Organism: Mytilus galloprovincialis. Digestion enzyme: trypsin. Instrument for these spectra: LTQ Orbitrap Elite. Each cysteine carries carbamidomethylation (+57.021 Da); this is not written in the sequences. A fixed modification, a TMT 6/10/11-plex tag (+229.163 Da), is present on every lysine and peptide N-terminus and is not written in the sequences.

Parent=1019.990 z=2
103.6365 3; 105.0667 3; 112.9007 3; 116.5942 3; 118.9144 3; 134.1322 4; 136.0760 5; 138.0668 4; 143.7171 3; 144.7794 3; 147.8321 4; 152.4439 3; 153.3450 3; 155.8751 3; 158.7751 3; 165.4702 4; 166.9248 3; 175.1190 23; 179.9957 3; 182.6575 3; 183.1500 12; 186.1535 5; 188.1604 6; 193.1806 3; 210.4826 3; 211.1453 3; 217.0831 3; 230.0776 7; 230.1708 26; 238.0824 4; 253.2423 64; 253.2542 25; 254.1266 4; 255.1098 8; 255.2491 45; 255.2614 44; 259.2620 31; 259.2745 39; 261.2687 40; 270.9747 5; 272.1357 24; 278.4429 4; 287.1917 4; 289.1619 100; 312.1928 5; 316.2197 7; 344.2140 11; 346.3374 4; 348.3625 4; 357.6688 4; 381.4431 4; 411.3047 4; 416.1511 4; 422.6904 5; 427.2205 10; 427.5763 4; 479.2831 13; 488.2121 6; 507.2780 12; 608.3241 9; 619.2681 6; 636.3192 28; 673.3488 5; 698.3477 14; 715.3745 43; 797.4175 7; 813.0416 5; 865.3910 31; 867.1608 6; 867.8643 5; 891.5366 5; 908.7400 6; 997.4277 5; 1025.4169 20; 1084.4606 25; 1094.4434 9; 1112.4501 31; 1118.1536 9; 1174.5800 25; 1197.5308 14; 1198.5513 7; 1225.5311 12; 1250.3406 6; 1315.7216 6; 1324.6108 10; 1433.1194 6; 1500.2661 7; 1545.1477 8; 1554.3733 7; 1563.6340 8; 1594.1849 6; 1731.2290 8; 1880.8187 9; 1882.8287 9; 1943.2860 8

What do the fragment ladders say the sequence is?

Precursor neutral mass is 2037.965 Da (m/z 1019.990, charge state 2+).

y series, C-terminal end first, starting from the mass of water plus a proton (19.018):
y1 175.1190: +156.1012 = R
y2 289.1619: +114.0429 = N
y ion 715.3745: +426.2126 = an unassigned stretch
y ion 1174.5800: +459.2055 = an unassigned stretch
Step from the last y ion to MH+: 864.39 = an unassigned stretch

b ladder (N-terminus first), start = proton (1.007):
b1 287.1917: +286.1844 = G with the terminal +229.16
b2 344.2140: +57.0223 = G
b3 507.2780: +163.0640 = Y
b4 636.3192: +129.0412 = E
b6 865.3910: +229.0718 = a gap consistent with D + N
b7 1025.4169: +160.0259 = C(+57.02)
b8 1112.4501: +87.0332 = S
b9 1225.5311: +113.0810 = L/I
b10 1324.6108: +99.0797 = V

These steps get as far as GGYE<gap 229.0718>CSLV<gap 426.2126>NR, leaving the gaps open. I and L are not distinguished.

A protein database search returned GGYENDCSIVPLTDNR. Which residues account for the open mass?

Gap 229.0718 -> ND (229.070)
Gap 426.2126 -> PLTD (426.211)
Whole peptide: calculated 2037.963 Da, measured 2037.965.

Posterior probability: 0.99
What each peak is:
136.0760  immonium Y
175.1190  y1+
230.1708  cleaved tag
272.1357  y2-NH3+
287.1917  b1+
289.1619  y2+
312.1928  internal PLT
316.2197  a2+
344.2140  b2+
427.2205  internal PLTD
479.2831  a3+
488.2121  y4-NH3+
507.2780  b3+
608.3241  a4+
636.3192  b4+
698.3477  y6-NH3+
715.3745  y6+
797.4175  y7-NH3+
865.3910  b6+
997.4277  a7+
1025.4169  b7+
1084.4606  a8+
1094.4434  b8-H2O+
1112.4501  b8+
1174.5800  y10+
1225.5311  b9+
1324.6108  b10+